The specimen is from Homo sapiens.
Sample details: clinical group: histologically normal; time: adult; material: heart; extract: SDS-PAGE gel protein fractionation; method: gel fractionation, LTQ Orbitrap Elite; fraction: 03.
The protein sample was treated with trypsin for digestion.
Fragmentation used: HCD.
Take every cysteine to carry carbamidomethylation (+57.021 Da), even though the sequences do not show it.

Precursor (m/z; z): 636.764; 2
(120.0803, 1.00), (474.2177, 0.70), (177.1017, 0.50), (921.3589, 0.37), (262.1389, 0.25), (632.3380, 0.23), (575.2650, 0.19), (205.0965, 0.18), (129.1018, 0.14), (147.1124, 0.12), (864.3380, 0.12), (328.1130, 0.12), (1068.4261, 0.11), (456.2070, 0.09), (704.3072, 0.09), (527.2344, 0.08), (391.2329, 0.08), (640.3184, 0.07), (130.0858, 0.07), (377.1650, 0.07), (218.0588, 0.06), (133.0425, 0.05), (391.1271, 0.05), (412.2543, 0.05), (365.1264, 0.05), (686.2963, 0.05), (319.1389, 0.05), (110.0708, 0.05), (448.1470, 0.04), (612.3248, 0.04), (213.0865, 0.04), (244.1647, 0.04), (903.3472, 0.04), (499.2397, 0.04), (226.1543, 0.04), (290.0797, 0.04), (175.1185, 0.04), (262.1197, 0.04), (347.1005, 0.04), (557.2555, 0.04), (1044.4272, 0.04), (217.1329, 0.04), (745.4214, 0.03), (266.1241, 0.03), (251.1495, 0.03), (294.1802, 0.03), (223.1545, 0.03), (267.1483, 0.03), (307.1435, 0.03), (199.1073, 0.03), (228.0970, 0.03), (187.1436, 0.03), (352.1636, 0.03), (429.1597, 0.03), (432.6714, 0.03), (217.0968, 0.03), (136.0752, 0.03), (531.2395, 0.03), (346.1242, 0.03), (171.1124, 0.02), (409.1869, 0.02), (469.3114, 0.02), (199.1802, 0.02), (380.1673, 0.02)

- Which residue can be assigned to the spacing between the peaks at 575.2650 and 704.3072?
  The spacing comes out at 129.0422. That corresponds to glutamate (E), residue mass 129.0426.

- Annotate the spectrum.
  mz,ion
120.0803,Imm-F
129.1018,y1-H2O
130.0858,y1-NH3
133.0425,Imm-C(cam)
147.1124,y1
171.1124,int(TP-CO)
177.1017,a2
199.1073,int(TP)
205.0965,b2
213.0865,int(PD)
218.0588,int(GC)
262.1389,y2
290.0797,int(CE)
328.1130,int(PDD)
347.1005,int(GCE)
352.1636,b3
365.1264,int(FGC)
377.1650,y3
391.1271,int(CET)
409.1869,b4
429.1597,int(TPDD)
432.6714,y7++
448.1470,int(GCET)
456.2070,y4-H2O
474.2177,y4
557.2555,y5-H2O
575.2650,y5
686.2963,y6-H2O
704.3072,y6
864.3380,y7
903.3472,y8-H2O
921.3589,y8
1068.4261,y9

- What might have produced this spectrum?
  1) GFFGCETPDDK - 99%

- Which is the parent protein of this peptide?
  Obscurin (OBSCN, Q5VST9), residues 2055 to 2065.

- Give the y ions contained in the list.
  y1, y2, y3, y4, y5, y6, y7, y8 and y9.